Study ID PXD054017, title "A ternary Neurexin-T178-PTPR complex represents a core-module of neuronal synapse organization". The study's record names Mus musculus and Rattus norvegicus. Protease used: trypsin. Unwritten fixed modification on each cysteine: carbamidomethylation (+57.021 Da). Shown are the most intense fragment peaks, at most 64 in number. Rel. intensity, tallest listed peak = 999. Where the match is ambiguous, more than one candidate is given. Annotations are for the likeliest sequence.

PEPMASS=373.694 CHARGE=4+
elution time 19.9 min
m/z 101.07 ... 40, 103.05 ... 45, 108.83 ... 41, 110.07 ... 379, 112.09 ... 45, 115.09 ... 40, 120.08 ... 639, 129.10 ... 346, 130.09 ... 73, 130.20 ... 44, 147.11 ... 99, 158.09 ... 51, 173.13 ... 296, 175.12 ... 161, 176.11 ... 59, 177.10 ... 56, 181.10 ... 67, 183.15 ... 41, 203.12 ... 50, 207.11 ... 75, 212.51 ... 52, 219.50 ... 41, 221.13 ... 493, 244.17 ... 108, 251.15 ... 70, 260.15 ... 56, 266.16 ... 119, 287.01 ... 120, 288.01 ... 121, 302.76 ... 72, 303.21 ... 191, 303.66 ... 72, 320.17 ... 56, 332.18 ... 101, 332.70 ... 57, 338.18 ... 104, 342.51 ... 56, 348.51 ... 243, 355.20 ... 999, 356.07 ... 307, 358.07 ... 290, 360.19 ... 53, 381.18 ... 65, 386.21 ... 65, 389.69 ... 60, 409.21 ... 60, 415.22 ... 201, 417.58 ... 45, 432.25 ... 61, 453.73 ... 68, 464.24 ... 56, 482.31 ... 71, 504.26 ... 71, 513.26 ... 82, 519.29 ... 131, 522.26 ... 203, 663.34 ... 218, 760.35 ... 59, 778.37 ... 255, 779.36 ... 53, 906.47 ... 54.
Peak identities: y1 = 175.12 | y2 = 303.21 | y3 = 432.25 | y4 = 519.29 | y4^2 = 260.15 | y5^2 = 303.66 | y6 = 663.34 | y6^2 = 332.18 | y7 = 778.37 | y7^2 = 389.69 | y8 = 906.47 | y8^2 = 453.73 | y9^2 = 522.26 | y9^3 = 348.51 | y10^3 = 386.21 | y12^3 = 464.24 | b7^2 = 415.22 | y1-NH3 = 158.09 | y7-H2O = 760.35 | y7-NH3^2 = 381.18 | y9-H2O^2 = 513.26 | a2 = 221.13 | internal LH = 251.15 | internal HK = 266.16 | internal SLH-H2O = 320.17 | internal SLH = 338.18 | immonium H = 110.07 | immonium R-NH3 = 112.09 | immonium F = 120.08
First choice: TFSLHKN(+0.98)GSSEKR
Confidence: 99%
Chemical formula: C63H102N20O22